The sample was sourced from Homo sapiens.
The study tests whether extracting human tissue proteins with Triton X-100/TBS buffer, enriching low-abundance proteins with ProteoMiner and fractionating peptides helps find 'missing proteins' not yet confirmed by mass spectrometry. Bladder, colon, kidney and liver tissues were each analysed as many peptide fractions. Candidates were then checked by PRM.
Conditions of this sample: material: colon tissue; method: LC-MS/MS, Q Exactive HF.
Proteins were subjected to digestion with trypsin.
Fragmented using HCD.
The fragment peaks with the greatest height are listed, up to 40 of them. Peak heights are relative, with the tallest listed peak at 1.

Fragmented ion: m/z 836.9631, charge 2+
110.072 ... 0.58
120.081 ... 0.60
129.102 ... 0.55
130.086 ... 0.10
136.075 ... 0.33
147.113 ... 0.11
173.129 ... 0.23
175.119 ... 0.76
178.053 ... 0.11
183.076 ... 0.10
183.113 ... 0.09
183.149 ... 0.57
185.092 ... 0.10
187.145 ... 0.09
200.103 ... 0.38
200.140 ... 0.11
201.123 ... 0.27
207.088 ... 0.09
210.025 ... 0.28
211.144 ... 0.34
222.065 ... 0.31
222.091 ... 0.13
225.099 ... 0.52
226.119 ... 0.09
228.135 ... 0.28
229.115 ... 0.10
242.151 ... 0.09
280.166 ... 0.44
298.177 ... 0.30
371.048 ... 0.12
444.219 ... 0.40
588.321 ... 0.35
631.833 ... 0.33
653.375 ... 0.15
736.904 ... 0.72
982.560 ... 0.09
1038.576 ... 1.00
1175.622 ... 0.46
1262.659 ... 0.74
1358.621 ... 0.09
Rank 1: LSPISHGNTIALFFR
How sure: confident
Calculated mass: 1671.9097 Da | Matched intensity: 69% | From protein: Ribosome quality control complex subunit TCF25 (TCF25, Q9BQ70) | Species: Homo sapiens | Observed mass: 1671.912 Da | Order taken from the database: L1-S2, G7-I10, A11-F14
Explained peaks: 110.072 -> imm(H); 120.081 -> imm(F); 173.129 -> a2; 175.119 -> y1; 183.113 -> b2-H2O; 183.149 -> PI-CO internal; 185.092 -> SP internal; 201.123 -> b2; 207.088 -> SH-H2O internal; 211.144 -> PI internal; 225.099 -> SH internal; 280.166 -> b3-H2O; 298.177 -> b3; 588.321 -> y10 2+; 631.833 -> y11 2+; 653.375 -> y5; 736.904 -> y13 2+; 1038.576 -> y9; 1175.622 -> y10; 1262.659 -> y11